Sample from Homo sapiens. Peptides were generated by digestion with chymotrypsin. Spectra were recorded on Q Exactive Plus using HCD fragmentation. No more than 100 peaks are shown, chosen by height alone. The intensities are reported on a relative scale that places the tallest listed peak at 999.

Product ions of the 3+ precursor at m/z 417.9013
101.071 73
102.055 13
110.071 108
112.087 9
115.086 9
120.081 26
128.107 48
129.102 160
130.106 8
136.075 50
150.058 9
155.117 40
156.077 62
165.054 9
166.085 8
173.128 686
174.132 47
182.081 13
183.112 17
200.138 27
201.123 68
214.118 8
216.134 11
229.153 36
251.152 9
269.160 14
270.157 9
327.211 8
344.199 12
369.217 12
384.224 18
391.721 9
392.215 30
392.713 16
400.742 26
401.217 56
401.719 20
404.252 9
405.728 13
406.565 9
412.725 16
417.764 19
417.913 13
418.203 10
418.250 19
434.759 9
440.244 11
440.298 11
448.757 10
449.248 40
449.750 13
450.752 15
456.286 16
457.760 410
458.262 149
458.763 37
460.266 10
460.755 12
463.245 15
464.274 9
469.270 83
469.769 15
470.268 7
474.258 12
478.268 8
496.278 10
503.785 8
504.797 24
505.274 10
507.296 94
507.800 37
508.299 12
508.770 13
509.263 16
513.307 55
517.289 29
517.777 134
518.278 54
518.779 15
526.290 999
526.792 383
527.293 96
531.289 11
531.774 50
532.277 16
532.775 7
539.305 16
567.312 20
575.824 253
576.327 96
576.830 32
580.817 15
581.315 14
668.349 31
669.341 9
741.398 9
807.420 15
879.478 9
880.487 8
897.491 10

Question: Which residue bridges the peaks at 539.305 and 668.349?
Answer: Observed difference: 129.044. Matching residue: glutamate (E). Residue mass: 129.043.

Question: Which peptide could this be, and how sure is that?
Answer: TVNLREGGRLH
Conf.: near certain, 99%
Other candidates: none

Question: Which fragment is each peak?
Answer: 156.077 y1, 269.160 y2, 539.305 y5, 270.157 y5^2+, 668.349 y6, 412.725 y7^2+, 469.270 y8^2+, 526.290 y9^2+, 575.824 y10^2+, 201.123 b2, 251.152 y2-18, 464.274 y4-18, 807.420 y7-17, 460.266 y8-18^2+, 460.755 y8-17^2+, 517.289 y9-18^2+, 517.777 y9-17^2+, 567.312 y10-17^2+, 183.112 b2-18, 173.128 a2, 214.118 int. VN, 327.211 int. GRL, 102.055 imm. E, 110.071 imm. H, 112.087 imm. R-17, 174.132 a2 M+1, 469.769 y8^2+ M+1, 470.268 y8^2+ M+2, 518.278 y9-17^2+ M+1, 518.779 y9-17^2+ M+2, 526.792 y9^2+ M+1, 527.293 y9^2+ M+2, 576.327 y10^2+ M+1, 576.830 y10^2+ M+2

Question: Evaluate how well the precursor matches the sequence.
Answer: We calculate m/z 417.9021, so the error is -1.8 ppm.